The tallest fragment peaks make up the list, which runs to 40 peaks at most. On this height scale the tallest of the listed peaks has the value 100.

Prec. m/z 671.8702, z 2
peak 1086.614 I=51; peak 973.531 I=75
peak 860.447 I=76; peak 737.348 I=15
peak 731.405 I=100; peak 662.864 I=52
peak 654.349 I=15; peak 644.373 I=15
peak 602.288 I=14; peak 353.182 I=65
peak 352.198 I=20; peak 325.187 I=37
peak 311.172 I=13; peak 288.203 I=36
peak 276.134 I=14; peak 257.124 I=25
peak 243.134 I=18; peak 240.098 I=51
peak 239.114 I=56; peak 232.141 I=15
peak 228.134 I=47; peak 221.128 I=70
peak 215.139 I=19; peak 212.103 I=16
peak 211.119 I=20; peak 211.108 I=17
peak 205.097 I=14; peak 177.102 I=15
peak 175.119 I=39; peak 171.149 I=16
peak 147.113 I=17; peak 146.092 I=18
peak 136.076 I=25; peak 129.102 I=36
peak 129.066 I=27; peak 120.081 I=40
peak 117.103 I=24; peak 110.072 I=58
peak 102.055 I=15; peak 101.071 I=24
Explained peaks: 175.119 = y1; 288.203 = y2; 644.373 = y5; 731.405 = y6; 860.447 = y7; 973.531 = y8; 1086.614 = y9; 257.124 = b2; 239.114 = b2-18; 240.098 = b2-17; 352.198 = b3-18; 353.182 = b3-17; 101.071 = a1; 662.864 = parent-18(2+); 215.139 = internal-LE-28; 228.134 = internal-QV; 243.134 = internal-LE; 102.055 = Imm-E
Putative IDs:
#1 QQILESQVELR: 99%
PTMs: none; Monoisotopic mass: 1341.7252 Da; Protein match: Spectrin beta chain (LOC127373463, A0A8C4HQD9); Residues: 1453-1463; Order taken from the database: Q7-E9

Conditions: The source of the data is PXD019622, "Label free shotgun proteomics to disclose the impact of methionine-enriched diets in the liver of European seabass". Sample source (organism): Dicentrarchus labrax. Recorded for this sample: material: liver; time: 85 days of feeding. Cleaved with trypsin. The mass spectrometer used for acquisition was Q Exactive.